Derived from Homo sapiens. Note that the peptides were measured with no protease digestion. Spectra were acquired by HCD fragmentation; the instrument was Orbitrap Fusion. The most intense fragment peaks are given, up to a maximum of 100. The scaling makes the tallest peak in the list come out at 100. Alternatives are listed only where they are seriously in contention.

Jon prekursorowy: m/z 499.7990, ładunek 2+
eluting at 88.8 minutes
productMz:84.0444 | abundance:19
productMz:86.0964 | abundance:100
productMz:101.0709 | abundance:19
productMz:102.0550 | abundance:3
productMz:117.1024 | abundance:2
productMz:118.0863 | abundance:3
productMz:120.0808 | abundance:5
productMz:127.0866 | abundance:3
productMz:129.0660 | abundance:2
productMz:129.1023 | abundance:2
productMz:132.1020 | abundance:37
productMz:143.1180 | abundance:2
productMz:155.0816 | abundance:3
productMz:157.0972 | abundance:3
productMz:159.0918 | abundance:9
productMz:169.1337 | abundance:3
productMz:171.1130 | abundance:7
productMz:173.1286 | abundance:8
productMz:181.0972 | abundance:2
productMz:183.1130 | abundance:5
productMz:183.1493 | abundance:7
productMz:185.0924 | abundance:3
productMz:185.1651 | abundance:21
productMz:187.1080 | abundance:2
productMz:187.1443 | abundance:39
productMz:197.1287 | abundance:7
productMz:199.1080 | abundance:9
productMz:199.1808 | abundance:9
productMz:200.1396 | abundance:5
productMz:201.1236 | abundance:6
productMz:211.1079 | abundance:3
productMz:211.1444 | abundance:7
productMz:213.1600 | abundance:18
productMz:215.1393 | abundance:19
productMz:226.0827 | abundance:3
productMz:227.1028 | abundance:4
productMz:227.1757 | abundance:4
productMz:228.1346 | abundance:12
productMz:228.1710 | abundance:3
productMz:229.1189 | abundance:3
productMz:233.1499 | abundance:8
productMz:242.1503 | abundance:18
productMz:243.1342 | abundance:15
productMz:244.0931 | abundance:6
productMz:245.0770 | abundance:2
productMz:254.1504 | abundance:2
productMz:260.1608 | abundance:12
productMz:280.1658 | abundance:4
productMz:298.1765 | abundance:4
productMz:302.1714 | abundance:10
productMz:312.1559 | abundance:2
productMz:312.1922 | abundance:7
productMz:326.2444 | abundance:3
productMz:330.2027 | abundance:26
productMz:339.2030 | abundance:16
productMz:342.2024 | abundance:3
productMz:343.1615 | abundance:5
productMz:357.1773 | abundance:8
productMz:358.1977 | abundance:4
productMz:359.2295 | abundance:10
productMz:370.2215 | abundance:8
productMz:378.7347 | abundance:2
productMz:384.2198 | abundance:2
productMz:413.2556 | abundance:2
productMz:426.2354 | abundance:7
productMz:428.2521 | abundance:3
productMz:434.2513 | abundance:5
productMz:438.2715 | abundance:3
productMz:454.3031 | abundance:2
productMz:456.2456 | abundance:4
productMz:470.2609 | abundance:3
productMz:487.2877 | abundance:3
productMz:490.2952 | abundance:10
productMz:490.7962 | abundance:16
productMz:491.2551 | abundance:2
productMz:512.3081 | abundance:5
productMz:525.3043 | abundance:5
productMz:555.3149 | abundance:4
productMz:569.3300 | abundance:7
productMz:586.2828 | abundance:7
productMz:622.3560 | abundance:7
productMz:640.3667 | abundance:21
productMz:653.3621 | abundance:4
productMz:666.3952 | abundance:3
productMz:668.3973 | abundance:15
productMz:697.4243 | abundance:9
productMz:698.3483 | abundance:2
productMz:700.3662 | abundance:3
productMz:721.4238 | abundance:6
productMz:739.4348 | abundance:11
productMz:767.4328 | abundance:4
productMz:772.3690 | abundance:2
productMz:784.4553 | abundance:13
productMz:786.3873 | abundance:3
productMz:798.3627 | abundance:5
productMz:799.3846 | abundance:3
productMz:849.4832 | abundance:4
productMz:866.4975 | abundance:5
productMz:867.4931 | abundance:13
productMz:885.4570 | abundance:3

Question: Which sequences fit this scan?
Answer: TLSPLQVQL
P(correct): 0.99

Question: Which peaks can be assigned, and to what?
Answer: 84.0444 is immonium Q-NH3, 86.0964 is immonium L/I, 101.0709 is immonium Q, 132.1020 is y1+, 157.0972 is SP-CO internal, 173.1286 is LS-CO internal, 183.1130 is LS-H2O internal, 183.1493 is PL-CO internal, 185.0924 is SP internal, 187.1443 is a2+, 197.1287 is b2-H2O+, 200.1396 is QV-CO internal, 201.1236 is LS internal, 211.1444 is PL internal, 215.1393 is b2+, 228.1346 is QV internal, 242.1503 is y2-H2O+, 243.1342 is y2-NH3+, 260.1608 is y2+, 280.1658 is LSP-H2O internal, 298.1765 is LSP internal, 302.1714 is b3+, 339.2030 is PLQ internal, 342.2024 is y3-NH3+, 359.2295 is y3+, 426.2354 is SPLQ internal, 438.2715 is PLQV internal, 470.2609 is y4-NH3+, 487.2877 is y4+, 490.7962 is precursor-H2O++, 512.3081 is b5+, 622.3560 is b6-H2O+, 640.3667 is b6+, 697.4243 is y6+, 721.4238 is b7-H2O+, 739.4348 is b7+, 767.4328 is y7-NH3+, 784.4553 is y7+, 849.4832 is b8-H2O+, 867.4931 is b8+
Looks chimeric with: VLIQDVPTL, charge 2, m/z 499.30; its peaks: 213.1600 is b2+, 233.1499 is y2+, 326.2444 is b3+, 330.2027 is y3+, 454.3031 is b4+, 569.3300 is b5+, 668.3973 is b6+, 866.4975 is b8+